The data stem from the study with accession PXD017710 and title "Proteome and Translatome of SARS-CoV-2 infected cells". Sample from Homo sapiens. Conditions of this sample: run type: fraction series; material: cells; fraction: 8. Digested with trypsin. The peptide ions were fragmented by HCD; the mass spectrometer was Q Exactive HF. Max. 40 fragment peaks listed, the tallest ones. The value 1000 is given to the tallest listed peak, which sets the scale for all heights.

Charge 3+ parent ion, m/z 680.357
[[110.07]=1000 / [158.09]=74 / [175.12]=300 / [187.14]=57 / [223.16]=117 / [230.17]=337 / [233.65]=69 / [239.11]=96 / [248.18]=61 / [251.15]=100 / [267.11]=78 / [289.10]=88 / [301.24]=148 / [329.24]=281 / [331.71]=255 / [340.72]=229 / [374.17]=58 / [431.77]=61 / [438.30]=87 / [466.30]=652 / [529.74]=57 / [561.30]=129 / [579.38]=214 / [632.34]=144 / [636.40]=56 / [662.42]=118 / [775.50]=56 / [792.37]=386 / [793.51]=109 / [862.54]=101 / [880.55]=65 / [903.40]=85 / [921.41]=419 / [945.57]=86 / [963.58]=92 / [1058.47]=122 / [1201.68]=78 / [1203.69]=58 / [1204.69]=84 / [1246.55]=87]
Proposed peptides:
1. [+229.1629]-VHITLSTHEC[+57.0215]AGLSER [high]
Molecular formula: C83[13C]4H144N25[15N]O28S; Calculated mass: 2038.0469 Da; Bond coverage: 12 of 15; Neutral mass: 2038.049 Da
Peak annotations:
imm(H): 110.07
b2: 466.30
y8: 921.41
y7: 792.37
intact tag: 230.17
y1: 175.12
b1: 329.24
b4-H2O++: 331.71
b4++: 340.72
b3: 579.38
a1: 301.24
y6: 632.34
y5: 561.30
y9: 1058.47
b4-H2O: 662.42
int(HI-CO): 223.16
b5: 793.51
b6-H2O: 862.54
int(HI): 251.15
int(TH): 239.11
b7-H2O: 963.58
int(C[+57.0215]AG): 289.10
a2: 438.30
y11: 1246.55
y8-H2O: 903.40
int(HE): 267.11
y1-NH3: 158.09
b2++: 233.65
b6: 880.55
b6-H2O++: 431.77
y3-NH3: 374.17
y9++: 529.74
b5-H2O: 775.50